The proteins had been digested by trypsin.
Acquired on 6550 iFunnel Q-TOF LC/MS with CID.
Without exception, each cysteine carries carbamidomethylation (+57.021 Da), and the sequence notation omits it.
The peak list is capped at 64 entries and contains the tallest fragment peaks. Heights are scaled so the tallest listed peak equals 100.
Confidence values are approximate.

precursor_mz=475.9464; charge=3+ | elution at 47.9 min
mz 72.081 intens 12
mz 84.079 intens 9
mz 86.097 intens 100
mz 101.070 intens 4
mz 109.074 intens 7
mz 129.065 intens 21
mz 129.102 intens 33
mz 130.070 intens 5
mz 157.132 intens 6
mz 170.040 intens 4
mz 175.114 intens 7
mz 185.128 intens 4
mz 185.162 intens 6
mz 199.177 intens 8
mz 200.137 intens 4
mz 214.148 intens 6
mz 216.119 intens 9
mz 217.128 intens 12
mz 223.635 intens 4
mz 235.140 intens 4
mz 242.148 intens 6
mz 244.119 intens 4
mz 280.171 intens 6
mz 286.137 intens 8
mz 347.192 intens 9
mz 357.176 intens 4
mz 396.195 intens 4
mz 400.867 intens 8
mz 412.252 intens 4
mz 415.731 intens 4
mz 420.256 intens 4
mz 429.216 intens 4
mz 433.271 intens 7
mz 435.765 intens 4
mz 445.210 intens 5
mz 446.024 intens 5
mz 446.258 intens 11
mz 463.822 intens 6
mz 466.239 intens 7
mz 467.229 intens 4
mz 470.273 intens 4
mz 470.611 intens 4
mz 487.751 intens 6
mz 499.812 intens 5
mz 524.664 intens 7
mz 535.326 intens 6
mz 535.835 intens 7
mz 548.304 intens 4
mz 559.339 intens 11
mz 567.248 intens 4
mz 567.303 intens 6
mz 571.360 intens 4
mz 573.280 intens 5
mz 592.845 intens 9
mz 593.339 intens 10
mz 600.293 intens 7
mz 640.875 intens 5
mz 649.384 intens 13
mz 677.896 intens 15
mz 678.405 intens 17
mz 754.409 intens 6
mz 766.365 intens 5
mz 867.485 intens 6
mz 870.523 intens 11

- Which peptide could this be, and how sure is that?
  AGLDAKPTILVAEK [0.99]

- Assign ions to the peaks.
  72.081: imm(V), 84.079: imm(K-NH3), 86.097: imm(L/I), 101.070: a2+, 129.065: b2+, 129.102: y1-H2O+, 130.070: b2+ 13C, 200.137: int. AK, 223.635: y4++, 242.148: b3+, 280.171: y5++, 286.137: int. GLD, 347.192: y3+, 357.176: b4+, 435.765: y8++, 446.258: y4+, 470.273: prec-NH3+++, 470.611: prec-NH3+++ 13C, 499.812: y9++, 535.326: y10++, 559.339: y5+, 592.845: y11++, 640.875: y12-NH3++, 649.384: y12++, 677.896: y13++, 754.409: b8+, 867.485: b9+, 870.523: y8+

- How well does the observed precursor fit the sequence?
  A theoretical m/z of 475.9486 puts the error at -4.6 ppm.

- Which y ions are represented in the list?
  y3, y4, y5, y8, y9, y10, y11, y12 and y13.

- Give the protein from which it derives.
  D-3-phosphoglycerate dehydrogenase (L484_027471, W9SMF3, Morus notabilis), residues 54 to 67.

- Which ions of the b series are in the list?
  b2, b3, b4, b8 and b9.